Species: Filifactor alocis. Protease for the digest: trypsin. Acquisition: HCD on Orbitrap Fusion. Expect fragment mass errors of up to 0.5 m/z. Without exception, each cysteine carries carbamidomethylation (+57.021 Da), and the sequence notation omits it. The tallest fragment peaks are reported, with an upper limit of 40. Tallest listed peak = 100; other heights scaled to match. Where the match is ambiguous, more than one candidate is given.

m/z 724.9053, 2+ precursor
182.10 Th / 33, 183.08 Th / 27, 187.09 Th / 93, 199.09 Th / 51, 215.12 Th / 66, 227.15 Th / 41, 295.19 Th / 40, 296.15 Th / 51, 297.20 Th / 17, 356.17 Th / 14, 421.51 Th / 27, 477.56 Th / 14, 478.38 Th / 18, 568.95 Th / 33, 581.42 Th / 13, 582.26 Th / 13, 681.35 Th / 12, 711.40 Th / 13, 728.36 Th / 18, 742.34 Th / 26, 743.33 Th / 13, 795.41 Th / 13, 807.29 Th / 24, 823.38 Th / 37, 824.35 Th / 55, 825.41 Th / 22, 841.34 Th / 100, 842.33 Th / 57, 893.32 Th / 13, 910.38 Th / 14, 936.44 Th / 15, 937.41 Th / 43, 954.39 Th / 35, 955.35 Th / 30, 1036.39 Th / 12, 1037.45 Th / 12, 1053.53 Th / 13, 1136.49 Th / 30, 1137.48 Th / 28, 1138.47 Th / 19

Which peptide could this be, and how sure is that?
ILETNGNVLVTIY
Certainty: 0.99
Not ruled out: none close

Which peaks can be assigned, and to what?
y1: 182.10
y2: 295.19
b2: 227.15
b3: 356.17
b7: 742.34
b8: 841.34
b9: 954.39
b10: 1053.53
b8-H2O: 823.38
b8-NH3: 824.35
b9-H2O: 936.44
a2: 199.09
b7 M+1: 743.33
b8-NH3 M+1: 825.41
b8 M+1: 842.33

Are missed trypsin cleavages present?
Missed cleavages: none.

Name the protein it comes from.
DUF1877 domain-containing protein (HMPREF0389_01157, D6GSS0), residues 156 to 168.

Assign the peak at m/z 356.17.
Peak m/z 356.17 -> b3: the first 3 residues (ILE), charge 1+.

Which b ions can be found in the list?
b2, b3, b7, b8, b9 and b10.